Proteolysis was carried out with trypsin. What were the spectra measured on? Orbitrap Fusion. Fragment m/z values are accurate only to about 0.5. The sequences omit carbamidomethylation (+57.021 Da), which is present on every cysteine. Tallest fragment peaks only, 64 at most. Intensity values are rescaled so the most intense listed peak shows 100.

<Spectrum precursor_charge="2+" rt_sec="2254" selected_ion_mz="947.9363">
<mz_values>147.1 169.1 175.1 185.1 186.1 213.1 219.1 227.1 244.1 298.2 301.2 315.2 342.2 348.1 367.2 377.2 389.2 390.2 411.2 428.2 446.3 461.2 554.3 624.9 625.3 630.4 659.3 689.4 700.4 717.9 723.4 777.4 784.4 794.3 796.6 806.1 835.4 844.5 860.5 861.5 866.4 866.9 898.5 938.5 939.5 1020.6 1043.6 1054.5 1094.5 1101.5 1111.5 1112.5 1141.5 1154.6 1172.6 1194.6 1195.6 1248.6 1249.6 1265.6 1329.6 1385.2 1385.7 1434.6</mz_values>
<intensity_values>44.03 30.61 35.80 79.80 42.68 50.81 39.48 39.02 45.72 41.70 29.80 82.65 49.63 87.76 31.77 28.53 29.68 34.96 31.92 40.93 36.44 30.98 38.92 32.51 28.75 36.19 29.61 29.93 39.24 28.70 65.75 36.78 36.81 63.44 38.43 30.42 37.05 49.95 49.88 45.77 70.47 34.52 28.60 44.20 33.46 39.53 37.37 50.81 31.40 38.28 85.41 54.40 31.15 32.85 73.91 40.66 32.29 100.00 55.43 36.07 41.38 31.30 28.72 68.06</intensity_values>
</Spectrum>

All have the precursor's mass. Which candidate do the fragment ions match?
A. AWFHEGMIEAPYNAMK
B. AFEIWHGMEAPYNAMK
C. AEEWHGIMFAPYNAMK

Answer: B
How many b and y ions does each candidate match? 5 for A, 15 for B and 5 for C.

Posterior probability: 0.99
Ion assignments: 147.1 -> y1, 723.4 -> y6, 794.3 -> y7, 1054.5 -> y9, 1111.5 -> y10, 1248.6 -> y11, 624.9 -> y11²⁺, 1434.6 -> y12, 717.9 -> y12²⁺, 219.1 -> b2, 348.1 -> b3, 461.2 -> b4, 784.4 -> b6, 1101.5 -> b9, 1172.6 -> b10, 1112.5 -> y10 M+1, 1249.6 -> y11 M+1